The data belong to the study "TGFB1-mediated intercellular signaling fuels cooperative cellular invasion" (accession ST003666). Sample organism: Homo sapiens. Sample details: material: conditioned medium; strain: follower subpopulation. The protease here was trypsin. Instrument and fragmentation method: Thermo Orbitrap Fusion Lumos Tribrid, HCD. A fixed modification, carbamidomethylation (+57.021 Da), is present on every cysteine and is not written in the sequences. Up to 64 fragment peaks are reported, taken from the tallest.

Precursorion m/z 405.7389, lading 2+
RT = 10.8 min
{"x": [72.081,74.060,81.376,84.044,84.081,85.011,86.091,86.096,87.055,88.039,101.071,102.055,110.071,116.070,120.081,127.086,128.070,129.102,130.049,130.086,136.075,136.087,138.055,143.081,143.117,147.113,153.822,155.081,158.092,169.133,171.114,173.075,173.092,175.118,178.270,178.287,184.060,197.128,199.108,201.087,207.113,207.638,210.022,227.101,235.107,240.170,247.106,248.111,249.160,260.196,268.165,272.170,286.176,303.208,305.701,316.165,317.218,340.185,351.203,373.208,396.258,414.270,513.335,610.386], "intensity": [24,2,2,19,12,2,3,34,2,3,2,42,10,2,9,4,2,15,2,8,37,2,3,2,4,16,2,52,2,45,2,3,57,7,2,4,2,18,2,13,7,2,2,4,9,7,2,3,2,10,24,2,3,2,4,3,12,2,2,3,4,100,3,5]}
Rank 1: AEPVPGIK, 99%
Calculated mass: 809.4647 Da | Intensity explained: 78% | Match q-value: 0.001 | Cleavage: one end was not made by the enzyme | Residues the ladder does not order: A1-E2
Ions assigned:
147.11 → y1+
260.20 → y2+
317.22 → y3+
414.27 → y4+
207.64 → y4++
513.34 → y5+
610.39 → y6+
305.70 → y6++
201.09 → b2+
129.10 → y1-H2O+
130.09 → y1-NH3+
396.26 → y4-H2O+
173.09 → a2+
127.09 → int PG-CO
143.12 → int GI-CO
155.08 → int PG
169.13 → int PV-CO
171.11 → int GI
197.13 → int PV
199.11 → int EP-CO
227.10 → int EP
268.17 → int PGI
351.20 → int PVPG
72.08 → imm(V)
84.04 → imm(E-H2O)
84.08 → imm(K-NH3)
86.10 → imm(L/I)
102.06 → imm(E)